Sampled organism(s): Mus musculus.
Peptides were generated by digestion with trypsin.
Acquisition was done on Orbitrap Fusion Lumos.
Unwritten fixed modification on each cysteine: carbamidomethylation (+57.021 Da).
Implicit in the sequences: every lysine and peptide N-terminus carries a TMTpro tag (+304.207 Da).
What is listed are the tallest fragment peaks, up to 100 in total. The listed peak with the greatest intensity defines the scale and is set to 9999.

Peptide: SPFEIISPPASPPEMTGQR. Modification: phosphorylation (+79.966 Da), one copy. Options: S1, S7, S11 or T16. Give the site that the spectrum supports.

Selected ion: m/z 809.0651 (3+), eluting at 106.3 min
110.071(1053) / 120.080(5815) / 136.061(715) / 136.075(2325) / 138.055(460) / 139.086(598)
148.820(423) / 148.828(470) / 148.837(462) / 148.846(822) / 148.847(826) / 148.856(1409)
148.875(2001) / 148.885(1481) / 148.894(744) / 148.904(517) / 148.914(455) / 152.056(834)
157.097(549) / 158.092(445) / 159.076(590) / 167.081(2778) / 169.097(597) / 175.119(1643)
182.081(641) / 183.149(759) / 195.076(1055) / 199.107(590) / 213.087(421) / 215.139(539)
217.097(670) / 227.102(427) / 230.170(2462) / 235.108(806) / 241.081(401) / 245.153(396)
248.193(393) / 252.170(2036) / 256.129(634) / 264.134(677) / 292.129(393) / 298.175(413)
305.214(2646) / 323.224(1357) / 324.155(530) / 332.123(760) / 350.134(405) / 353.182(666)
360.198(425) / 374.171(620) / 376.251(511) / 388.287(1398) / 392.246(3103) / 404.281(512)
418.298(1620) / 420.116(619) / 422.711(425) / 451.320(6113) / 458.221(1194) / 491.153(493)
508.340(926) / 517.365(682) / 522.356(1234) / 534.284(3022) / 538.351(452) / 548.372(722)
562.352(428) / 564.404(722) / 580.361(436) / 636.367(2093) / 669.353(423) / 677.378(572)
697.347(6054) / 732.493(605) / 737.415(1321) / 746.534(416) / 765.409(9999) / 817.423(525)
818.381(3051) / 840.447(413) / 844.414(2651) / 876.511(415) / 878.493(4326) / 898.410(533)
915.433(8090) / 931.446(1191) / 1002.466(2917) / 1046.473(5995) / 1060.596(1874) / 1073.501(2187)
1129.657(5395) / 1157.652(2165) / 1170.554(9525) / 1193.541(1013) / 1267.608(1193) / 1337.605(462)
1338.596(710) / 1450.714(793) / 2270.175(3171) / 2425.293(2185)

It sits on S7: SPFEIIS[Phospho]PPASPPEMTGQR. The modification must be on S7, not on S11, to fit y9 at 1002.466, y10 at 1073.501 and y11 at 1170.554. Ion evidence (b1 at 392.246, b4 at 765.409 and b5 at 878.493) fits S7, not S1. The observation of y7 at 818.381, y8 at 915.433 and y11 at 1170.554 is consistent with S7 and inconsistent with T16.

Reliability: 0.99
Assignments:
m/z 120.080: immonium F
m/z 158.092: y1-NH3
m/z 175.119: y1
m/z 256.129: internal-PAS
m/z 305.214: whole tag
m/z 324.155: internal-PPE
m/z 353.182: internal-PPAS
m/z 360.198: y3
m/z 374.171: internal-PFE
m/z 392.246: b1
m/z 458.221: y8++
m/z 636.367: b3
m/z 737.415: a4
m/z 765.409: b4
m/z 818.381: y7
m/z 878.493: b5
m/z 898.410: y8-NH3
m/z 915.433: y8
m/z 1002.466: y9
m/z 1060.596: b7-H3PO4
m/z 1073.501: y10
m/z 1157.652: b8-H3PO4
m/z 1170.554: y11
m/z 1267.608: y12